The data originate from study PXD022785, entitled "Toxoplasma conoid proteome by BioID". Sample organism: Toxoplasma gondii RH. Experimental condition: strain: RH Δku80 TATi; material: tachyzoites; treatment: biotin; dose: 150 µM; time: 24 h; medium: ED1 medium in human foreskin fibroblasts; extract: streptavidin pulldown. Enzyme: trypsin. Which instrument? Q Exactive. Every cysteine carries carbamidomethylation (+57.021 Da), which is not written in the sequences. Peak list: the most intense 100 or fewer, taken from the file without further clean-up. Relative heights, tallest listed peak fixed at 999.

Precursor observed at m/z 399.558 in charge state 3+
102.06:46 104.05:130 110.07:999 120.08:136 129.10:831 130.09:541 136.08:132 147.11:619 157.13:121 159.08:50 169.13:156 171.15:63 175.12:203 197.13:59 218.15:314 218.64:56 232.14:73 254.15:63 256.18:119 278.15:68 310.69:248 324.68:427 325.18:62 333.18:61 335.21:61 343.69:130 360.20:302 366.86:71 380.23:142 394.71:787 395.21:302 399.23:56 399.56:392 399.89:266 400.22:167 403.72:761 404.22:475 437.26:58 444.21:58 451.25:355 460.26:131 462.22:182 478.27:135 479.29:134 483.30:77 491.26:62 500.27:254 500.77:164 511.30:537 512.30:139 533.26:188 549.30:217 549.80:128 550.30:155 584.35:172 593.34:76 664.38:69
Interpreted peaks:
y1: 147.11
y2: 278.15
y4: 478.27
y5: 549.30
y6++: 343.69
b2: 256.18
b5: 511.30
b6++: 324.68
b7++: 360.20
b8++: 403.72
b9++: 460.26
y1-H2O: 129.10
y1-NH3: 130.09
b2-NH3++: 120.08
b4-H2O++: 218.64
b8-H2O++: 394.71
b9-H2O++: 451.25
a5: 483.30
p+++: 399.56
internal TG: 159.08
internal VP-CO: 169.13
internal VP: 197.13
imm M: 104.05
imm H: 110.07
b6++ isotope: 325.18
b8-H2O++ isotope: 395.21
p+++ isotope: 399.89
b8++ isotope: 404.22
b5 isotope: 512.30
y5 isotope: 550.30
Putative peptide: RVPTGHASLMK (very high)
Theoretical neutral mass: 1195.6496 Da
Explained intensity: 74%
Backbone bonds with an ion: 7 of 10
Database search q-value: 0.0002
From protein: Apical cap protein 1 (BN1205_095600, B9PK14)
Organism: Toxoplasma gondii
Residues whose order the peaks leave open: R1-V2, P3-G5